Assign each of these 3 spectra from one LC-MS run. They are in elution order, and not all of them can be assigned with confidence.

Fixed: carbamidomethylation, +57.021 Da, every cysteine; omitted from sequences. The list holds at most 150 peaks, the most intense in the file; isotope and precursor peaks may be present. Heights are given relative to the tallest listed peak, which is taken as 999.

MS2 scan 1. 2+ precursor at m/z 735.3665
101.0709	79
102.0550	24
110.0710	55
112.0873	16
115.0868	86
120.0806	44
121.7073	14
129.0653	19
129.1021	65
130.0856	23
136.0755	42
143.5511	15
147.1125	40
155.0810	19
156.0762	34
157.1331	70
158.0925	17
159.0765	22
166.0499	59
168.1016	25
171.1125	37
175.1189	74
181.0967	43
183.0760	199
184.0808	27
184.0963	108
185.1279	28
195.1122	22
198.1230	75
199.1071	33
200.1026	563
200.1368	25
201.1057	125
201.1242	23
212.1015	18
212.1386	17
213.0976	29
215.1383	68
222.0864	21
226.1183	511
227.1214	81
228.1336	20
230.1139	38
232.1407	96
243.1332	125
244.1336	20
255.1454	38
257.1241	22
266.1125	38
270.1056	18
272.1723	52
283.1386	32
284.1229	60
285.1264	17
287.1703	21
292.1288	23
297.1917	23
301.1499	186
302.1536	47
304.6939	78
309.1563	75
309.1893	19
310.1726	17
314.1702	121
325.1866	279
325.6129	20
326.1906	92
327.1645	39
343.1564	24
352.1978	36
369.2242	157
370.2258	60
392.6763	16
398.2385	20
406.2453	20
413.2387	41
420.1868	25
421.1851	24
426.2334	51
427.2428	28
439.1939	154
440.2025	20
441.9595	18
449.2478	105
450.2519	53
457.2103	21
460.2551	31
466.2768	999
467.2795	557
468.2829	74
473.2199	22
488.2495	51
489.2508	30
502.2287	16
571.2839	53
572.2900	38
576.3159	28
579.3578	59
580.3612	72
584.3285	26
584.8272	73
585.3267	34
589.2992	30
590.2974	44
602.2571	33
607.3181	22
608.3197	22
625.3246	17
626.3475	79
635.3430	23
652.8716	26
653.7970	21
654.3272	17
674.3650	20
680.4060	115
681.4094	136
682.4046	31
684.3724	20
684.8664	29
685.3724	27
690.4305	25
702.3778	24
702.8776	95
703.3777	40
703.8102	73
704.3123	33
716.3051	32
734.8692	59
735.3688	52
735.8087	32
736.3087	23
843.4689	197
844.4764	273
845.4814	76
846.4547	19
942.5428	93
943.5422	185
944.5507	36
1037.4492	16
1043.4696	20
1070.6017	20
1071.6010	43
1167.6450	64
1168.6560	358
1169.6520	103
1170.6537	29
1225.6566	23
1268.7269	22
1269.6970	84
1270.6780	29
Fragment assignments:
102.0550: imm(E)
110.0710: imm(H)
136.0755: imm(Y)
156.0762: y1
213.0976: y2
215.1383: a2
243.1332: b2
244.1336: b2 iso1
314.1702: b3
421.1851: y4-H2O
439.1939: y4
602.2571: y5
735.3688: prec++
1043.4696: y8
Interpretation: IEAIVK(succ)NYPEGH
P(correct): 0.40
Also possible: something else (0.60)

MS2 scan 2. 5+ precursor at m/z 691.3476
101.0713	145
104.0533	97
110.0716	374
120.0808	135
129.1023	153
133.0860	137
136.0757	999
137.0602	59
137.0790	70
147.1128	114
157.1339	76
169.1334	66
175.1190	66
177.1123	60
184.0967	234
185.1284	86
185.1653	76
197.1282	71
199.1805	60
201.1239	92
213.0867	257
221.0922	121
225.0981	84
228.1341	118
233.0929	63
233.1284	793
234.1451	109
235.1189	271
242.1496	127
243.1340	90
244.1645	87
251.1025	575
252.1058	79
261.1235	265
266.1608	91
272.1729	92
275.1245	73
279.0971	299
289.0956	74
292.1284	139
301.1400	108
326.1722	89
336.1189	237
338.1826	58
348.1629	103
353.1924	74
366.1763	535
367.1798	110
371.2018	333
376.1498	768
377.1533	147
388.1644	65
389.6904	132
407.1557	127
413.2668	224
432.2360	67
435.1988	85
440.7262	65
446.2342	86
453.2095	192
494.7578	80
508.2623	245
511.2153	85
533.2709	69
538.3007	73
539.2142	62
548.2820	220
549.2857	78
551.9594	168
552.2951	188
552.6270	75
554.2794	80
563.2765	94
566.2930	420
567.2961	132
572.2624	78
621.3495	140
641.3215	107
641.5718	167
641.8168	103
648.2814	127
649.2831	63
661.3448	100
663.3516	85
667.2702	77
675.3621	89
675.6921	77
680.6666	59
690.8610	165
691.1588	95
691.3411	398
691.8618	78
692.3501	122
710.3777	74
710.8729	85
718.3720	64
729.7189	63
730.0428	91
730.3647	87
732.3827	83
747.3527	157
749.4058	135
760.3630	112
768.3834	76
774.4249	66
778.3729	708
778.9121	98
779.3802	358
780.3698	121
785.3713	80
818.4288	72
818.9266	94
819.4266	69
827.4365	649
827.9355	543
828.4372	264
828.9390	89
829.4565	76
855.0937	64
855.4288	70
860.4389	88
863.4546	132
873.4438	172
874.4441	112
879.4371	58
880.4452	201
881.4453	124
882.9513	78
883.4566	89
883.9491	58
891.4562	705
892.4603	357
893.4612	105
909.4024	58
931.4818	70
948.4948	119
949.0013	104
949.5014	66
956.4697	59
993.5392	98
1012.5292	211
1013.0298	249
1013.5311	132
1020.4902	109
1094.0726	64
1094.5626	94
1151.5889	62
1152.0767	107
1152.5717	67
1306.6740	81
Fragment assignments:
101.0713: imm(Q)
104.0533: imm(M)
110.0716: imm(H)
129.1023: y1-H2O
136.0757: imm(Y)
137.0790: imm(Y) iso1
147.1128: y1
157.1339: int. AL-CO
185.1284: int. AL
201.1239: a1
213.0867: int. PD
221.0922: int. YG
225.0981: int. HS
228.1341: int. IN
233.1284: int. PY-CO
234.1451: y2
235.1189: int. PH
242.1496: int. QI
243.1340: int. LE
251.1025: int. YD-CO
252.1058: int. YD-CO iso1
261.1235: int. PY
275.1245: int. HH
279.0971: int. YD
292.1284: int. YGA
326.1722: int. LPD
336.1189: int. DYG
338.1826: a2
348.1629: b2-H2O
353.1924: y3-H2O
366.1763: b2
367.1798: b2 iso1
371.2018: y3
376.1498: int. PYD
377.1533: int. PYD iso1
389.6904: b6++
407.1557: int. DYGA
435.1988: b3-H2O
440.7262: y7++
446.2342: b7++
453.2095: b3
494.7578: b8++
508.2623: y4
538.3007: a4
539.2142: int. PYDY
548.2820: b4-H2O
549.2857: b4-H2O iso1
551.9594: y14+++
552.2951: y9-H2O++
566.2930: b4
567.2961: b4 iso1
621.3495: y5
661.3448: int. PHINAQ
663.3516: b5
667.2702: int. PYDYGA
675.3621: y18+++
675.6921: y18+++ iso1
710.3777: y12++
710.8729: y12++ iso1
732.3827: y6-NH3
749.4058: y6
760.3630: b6-H2O
778.3729: b6
778.9121: y13++
779.3802: b6 iso1
818.4288: y14-H2O++
818.9266: y14-NH3++
819.4266: y14-NH3++ iso1
827.4365: y14++
827.9355: y14++ iso1
828.4372: y14++ iso2
828.9390: y14++ iso3
873.4438: b7-H2O
874.4441: b7-H2O iso1
880.4452: y7
881.4453: y7 iso1
882.9513: y15-H2O++
883.4566: y15-H2O++ iso1
891.4562: b7
892.4603: b7 iso1
893.4612: b7 iso2
948.4948: y16++
949.0013: y16++ iso1
949.5014: y16++ iso2
993.5392: y8
1012.5292: y18++
1013.0298: y18++ iso1
1013.5311: y18++ iso2
1306.6740: y11
Interpretation: K(succ)HSLPDLPYDYGALEPHINAQIMQLHHSK
P(correct): 0.90
Mods: succinylation on K1 | Share of listed intensity explained: 75% | Bonds covered: 21 of 28 | Residues the ladder does not order: K1-H2, Y9-Y11, G12-A13, L14-E15, N19-Q21

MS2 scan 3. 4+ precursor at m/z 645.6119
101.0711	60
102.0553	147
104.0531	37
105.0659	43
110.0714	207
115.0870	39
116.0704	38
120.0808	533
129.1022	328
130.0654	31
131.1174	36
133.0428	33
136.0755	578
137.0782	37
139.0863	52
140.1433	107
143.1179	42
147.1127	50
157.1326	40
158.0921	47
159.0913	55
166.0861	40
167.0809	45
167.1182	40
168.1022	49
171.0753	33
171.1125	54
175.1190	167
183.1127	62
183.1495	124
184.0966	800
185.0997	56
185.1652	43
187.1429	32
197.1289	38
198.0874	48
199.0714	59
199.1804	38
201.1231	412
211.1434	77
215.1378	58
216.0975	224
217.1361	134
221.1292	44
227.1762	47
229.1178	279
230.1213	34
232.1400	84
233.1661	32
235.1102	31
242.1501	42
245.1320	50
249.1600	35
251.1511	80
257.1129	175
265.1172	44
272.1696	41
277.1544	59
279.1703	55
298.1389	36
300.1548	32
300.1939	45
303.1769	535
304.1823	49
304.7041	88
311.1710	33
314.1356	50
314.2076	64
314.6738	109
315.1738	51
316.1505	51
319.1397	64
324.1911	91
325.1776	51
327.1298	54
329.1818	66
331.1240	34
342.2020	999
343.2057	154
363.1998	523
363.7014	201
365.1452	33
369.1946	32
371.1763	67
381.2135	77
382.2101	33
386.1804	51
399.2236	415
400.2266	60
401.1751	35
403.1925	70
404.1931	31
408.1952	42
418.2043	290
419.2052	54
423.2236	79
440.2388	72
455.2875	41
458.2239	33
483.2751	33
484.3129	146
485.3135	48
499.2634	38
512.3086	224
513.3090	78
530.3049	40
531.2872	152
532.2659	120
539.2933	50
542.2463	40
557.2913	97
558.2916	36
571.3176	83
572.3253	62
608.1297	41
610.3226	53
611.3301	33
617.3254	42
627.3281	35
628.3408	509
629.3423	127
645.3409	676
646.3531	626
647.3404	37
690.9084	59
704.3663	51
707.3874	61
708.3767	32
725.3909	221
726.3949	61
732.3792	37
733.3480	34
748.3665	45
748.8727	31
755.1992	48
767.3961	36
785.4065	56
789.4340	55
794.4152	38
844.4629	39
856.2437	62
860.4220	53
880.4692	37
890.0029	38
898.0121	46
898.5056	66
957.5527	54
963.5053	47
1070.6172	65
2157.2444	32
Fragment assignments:
101.0711: imm(Q)
102.0553: imm(E)
136.0755: imm(Y)
137.0782: imm(Y) iso1
158.0921: y1-NH3
175.1190: y1
201.1231: a2
229.1178: b2
230.1213: b2 iso1
298.1389: b3-H2O
303.1769: y3
304.1823: y3 iso1
311.1710: int. SQL-H2O
314.6738: y6++
315.1738: y6++ iso1
316.1505: b3
329.1818: int. SQL
363.1998: y7++
363.7014: y7++ iso1
365.1452: int. YSN
401.1751: y4-NH3
418.2043: y4
419.2052: y4 iso1
423.2236: int. PPLN(deam)
455.2875: int. LK(succ)I
458.2239: int. ESQL
530.3049: int. RPLY
531.2872: y5
557.2913: b5
558.2916: b5 iso1
628.3408: y6
629.3423: y6 iso1
725.3909: y7
726.3949: y7 iso1
767.3961: b6-H2O
785.4065: b6
880.4692: b7-H2O
898.0121: y16++
898.5056: y16++ iso1
Interpretation: VESQLK(succ)ILIRPLYSNPPLN(deam)GAR
P(correct): 0.35
Also possible: something else (0.65)

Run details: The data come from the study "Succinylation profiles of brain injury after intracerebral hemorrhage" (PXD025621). Taxonomy: Mus musculus. The study asks how lysine succinylation of brain proteins changes after intracerebral hemorrhage in mice. Hemorrhage was induced by collagenase injection into the left striatum, with saline-injected sham controls. Brain tissue was taken 3 days later for label-free quantitative succinylproteomics, with three biological replicates per group. The sample: strain: C57BL/6; material: brain tissue; treatment: sham (saline injection); time: 3 days after surgery; extract: succinyllysine-enriched peptides. Proteolysis was carried out with trypsin. Peptides were fragmented with HCD and the spectra were recorded on Q Exactive HF.